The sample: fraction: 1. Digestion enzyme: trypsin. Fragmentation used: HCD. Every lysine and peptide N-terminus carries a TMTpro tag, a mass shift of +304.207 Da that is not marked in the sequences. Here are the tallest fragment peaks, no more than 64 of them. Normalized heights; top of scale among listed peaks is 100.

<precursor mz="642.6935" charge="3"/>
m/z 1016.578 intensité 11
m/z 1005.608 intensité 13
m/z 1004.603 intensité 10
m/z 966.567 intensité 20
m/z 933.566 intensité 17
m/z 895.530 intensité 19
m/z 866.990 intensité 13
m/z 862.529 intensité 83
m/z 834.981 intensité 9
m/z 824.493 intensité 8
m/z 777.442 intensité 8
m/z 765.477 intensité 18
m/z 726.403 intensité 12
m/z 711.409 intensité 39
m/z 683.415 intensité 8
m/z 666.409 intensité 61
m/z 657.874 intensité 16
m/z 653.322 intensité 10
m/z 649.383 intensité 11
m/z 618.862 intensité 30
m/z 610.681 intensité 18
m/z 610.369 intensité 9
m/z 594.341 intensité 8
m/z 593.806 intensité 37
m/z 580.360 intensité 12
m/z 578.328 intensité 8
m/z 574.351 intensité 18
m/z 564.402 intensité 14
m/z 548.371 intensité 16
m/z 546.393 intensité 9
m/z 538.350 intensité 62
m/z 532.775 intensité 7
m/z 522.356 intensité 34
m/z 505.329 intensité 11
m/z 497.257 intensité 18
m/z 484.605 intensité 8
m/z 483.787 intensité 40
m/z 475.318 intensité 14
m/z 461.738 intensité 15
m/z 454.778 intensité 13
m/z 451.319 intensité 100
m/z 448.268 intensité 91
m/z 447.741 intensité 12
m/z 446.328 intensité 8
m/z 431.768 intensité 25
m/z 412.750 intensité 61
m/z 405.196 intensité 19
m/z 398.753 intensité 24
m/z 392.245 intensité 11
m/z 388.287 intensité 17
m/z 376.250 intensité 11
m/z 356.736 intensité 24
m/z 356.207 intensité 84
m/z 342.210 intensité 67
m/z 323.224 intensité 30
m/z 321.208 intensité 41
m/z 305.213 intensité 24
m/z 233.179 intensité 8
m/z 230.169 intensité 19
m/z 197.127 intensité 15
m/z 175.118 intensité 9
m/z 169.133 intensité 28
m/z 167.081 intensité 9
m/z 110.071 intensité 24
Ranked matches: {"SLS[+79.9663]HLAAPVQSK": "firm, 99%"}
Share of listed intensity explained: 61%; Neutral mass: 1925.059 Da; Order taken from the database: S3-H4
Fragment ions: 451.319 (y1), 538.350 (y2), 666.409 (y3), 765.477 (y4), 862.529 (y5), 431.768 (y5(2+)), 933.566 (y6), 1004.603 (y7), 392.245 (b1), 505.329 (b2), 405.196 (b4(2+)), 461.738 (b5(2+)), 497.257 (b6(2+)), 532.775 (b7(2+)), 649.383 (y3-NH3), 574.351 (b3-H3PO4), 711.409 (b4-H3PO4), 356.207 (b4-H3PO4(2+)), 824.493 (b5-H3PO4), 412.750 (b5-H3PO4(2+)), 895.530 (b6-H3PO4), 448.268 (b6-H3PO4(2+)), 966.567 (b7-H3PO4), 483.787 (b7-H3PO4(2+)), 169.133 (int. PV-CO), 197.127 (int. PV), 110.071 (immonium H), 305.213 (whole tag)